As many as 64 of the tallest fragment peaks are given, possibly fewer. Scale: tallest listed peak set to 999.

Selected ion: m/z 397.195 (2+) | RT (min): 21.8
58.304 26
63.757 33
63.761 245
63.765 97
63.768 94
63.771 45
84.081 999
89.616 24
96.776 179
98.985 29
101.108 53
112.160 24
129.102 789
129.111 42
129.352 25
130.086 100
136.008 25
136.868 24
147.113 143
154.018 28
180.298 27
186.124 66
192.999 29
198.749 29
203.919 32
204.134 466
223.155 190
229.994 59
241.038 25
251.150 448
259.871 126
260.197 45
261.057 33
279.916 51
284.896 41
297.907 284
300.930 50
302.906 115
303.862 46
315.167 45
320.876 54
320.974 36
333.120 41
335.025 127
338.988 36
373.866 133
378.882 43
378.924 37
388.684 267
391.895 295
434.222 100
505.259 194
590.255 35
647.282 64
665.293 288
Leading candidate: KC(cam)ATEGK (0.90)
Modifications: carbamidomethylation on C2
Chemical formula: C31H56N10O12S
Calculated monoisotopic mass: 792.3800 Da
Explained intensity: 52%
Backbone bonds with an ion: 5 of 6
Observed mass: 792.375 Da
Stretches of unproven order: T4-E5
Identified fragments:
| m/z | ion |
|---|---|
| 147.11 | y1 |
| 204.13 | y2 |
| 434.22 | y4 |
| 505.26 | y5 |
| 665.29 | y6 |
| 590.26 | b5 |
| 647.28 | b6 |
| 129.10 | y1-H2O |
| 130.09 | y1-NH3 |
| 186.12 | y2-H2O |
| 315.17 | y3-H2O |
| 101.11 | a1 |
| 388.68 | parent-NH3++ |
| 333.12 | C(cam)AT internal |
| 84.08 | K-NH3 immonium |

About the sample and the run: Conditions of this sample: organism: Synechococcus; treatment: cyanophage infection. Proteins were cut into peptides with trypsin. How were the spectra acquired? On Q Exactive, using HCD.